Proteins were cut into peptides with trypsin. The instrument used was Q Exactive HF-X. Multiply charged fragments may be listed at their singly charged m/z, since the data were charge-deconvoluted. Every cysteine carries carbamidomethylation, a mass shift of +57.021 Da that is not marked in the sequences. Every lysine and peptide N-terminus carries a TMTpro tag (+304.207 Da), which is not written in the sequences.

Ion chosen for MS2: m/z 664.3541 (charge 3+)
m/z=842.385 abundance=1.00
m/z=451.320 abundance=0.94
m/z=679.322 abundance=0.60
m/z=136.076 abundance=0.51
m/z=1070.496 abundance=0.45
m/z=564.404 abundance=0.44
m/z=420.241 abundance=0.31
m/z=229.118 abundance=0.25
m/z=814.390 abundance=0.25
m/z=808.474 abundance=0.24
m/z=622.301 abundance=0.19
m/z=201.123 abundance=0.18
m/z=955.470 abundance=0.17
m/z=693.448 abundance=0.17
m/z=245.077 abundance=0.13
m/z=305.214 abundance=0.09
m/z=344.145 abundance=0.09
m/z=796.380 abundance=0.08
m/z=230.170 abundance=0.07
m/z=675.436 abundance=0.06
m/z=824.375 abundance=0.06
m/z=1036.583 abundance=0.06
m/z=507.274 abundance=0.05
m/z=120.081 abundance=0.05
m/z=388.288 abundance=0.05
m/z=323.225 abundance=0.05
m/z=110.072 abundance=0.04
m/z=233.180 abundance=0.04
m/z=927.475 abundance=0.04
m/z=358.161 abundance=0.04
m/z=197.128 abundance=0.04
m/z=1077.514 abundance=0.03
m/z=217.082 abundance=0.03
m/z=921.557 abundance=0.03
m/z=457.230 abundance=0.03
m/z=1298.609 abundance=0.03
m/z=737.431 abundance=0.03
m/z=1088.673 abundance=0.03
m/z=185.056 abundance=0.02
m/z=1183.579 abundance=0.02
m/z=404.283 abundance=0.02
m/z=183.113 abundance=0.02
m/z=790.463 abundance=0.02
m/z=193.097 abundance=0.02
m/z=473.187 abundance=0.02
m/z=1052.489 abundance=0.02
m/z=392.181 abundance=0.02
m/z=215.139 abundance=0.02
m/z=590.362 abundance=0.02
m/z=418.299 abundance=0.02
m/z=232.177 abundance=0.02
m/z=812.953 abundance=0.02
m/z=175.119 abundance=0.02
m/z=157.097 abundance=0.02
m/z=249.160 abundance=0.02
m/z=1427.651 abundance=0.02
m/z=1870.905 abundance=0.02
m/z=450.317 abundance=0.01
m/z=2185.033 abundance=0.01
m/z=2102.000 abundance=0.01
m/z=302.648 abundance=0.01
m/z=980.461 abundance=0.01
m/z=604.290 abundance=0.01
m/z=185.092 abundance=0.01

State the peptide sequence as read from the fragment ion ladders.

The 3+ precursor ion, m/z 664.3541, has neutral mass 1990.040 Da.

y ions, from the C-terminus, starting at water plus a proton (19.018):
y1 451.320: +432.302 = K(+304.21)
y2 564.404: +113.084 = L/I
y3 693.448: +129.044 = E
y4 808.474: +115.026 = D
y5 921.557: +113.083 = L/I
y6 1036.583: +115.026 = D
MH+ minus the last y ion: 954.46 = unidentified residues

b ladder from the N-terminus, baseline proton = 1.007:
b1 420.241: +419.234 = maybe D, after taking off the terminal +304.21
b2 507.274: +87.033 = S
b3 622.301: +115.027 = D
b4 679.322: +57.021 = G
b5 842.385: +163.063 = Y
b6 955.470: +113.085 = L/I
b7 1070.496: +115.026 = D
b8 1183.579: +113.083 = L/I
b9 1298.609: +115.030 = D
b10 1427.651: +129.042 = E
Remainder from the last b ion to MH+ minus water: 545.39 = tentatively K(+304.21) + L/I, order unknown

Reading, N- to C-terminus: [419.234 Da]SDGYLDLDELK (unresolved stretches are given as masses). L = Leu or Ile.

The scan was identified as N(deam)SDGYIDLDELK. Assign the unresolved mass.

419.234 = (tmtpro)-N(deam) (calculated 419.234)
The peptide's calculated mass is 1990.039 Da.

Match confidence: confident, 99%
Peaks accounted for:
- 842.385: b5
- 451.320: y1
- 679.322: b4
- 136.076: immonium Y
- 1070.496: b7
- 564.404: y2
- 420.241: b1
- 229.118: ID internal
- 814.390: a5
- 808.474: y4
- 622.301: b3
- 201.123: ID-28 internal
- 955.470: b6
- 693.448: y3
- 245.077: DE internal
- 305.214: intact tag
- 344.145: DLD internal
- 675.436: y3-18
- 824.375: b5-18
- 1036.583: y6
- 507.274: b2
- 927.475: a6
- 358.161: LDE internal
- 217.082: DE-28 internal
- 921.557: y5
- 457.230: IDLD internal
- 1298.609: b9
- 1183.579: b8
- 790.463: y4-18
- 473.187: DLDE internal
- 1052.489: b7-18
- 392.181: YID internal
- 1427.651: b10
- 604.290: b3-18